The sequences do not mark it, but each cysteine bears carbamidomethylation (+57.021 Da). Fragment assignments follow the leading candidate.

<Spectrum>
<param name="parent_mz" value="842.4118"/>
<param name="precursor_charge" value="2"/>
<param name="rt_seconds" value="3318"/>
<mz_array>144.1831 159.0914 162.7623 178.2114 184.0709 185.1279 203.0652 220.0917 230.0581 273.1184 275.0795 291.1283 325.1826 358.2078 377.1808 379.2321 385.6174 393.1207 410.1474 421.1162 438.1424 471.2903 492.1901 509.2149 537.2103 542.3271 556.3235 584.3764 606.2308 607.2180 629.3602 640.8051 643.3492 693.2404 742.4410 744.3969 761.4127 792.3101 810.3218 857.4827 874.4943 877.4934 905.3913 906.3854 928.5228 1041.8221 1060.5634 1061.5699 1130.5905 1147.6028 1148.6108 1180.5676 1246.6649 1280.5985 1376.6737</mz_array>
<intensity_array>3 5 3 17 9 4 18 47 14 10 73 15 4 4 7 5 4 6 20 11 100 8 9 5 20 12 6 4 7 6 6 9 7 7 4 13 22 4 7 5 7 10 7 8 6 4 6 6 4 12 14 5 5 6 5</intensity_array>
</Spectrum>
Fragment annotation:
220.0917	y2
291.1283	y3
761.4127	y7
874.4943	y8
1060.5634	y9
1147.6028	y10
1246.6649	y11
275.0795	b2
438.1424	b3
537.2103	b4
810.3218	b6
1280.5985	b10
640.8051	b10(2+)
203.0652	y2-17
273.1184	y3-18
421.1162	b3-17
606.2308	b5-18
607.2180	b5-17
792.3101	b6-18
905.3913	b7-18
906.3854	b7-17
410.1474	a3
509.2149	a4
185.1279	int(IA)
358.2078	int(KQT)
377.1808	int(NYV)
471.2903	int(IKQT)
556.3235	int(WIKQ)
159.0914	imm W
1061.5699	y9 13C
1148.6108	y10 13C
Ranked matches:
- CNYVSWIKQTIASN | 99%
Monoisotopic mass: 1682.8086 Da; Mass error: +0.2 ppm; Intensity explained: 74%; Cleavages seen: 9 of 13; Protein match: Serine protease 1 (PRSS1, P00760); Location: 233-246; Observed mass: 1682.809 Da; Cleavage: one end was not made by the enzyme; Order taken from the database: C1-N2, K8-T10, S13-N14

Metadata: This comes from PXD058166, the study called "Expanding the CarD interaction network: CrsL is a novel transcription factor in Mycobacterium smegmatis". The sample was taken from Mycolicibacterium smegmatis. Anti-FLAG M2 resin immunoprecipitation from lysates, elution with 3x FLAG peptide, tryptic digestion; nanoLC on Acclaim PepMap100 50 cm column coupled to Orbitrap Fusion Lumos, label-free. Experimental condition: material: cells; genotype: wild type (untagged); time: stationary phase (24 h); medium: Middlebrook 7H9 with 0.2% glycerol and 0.05% Tween 80; extract: anti-FLAG immunoprecipitation eluate. The digestion used trypsin. Instrument = Orbitrap Fusion Lumos; fragmentation = HCD.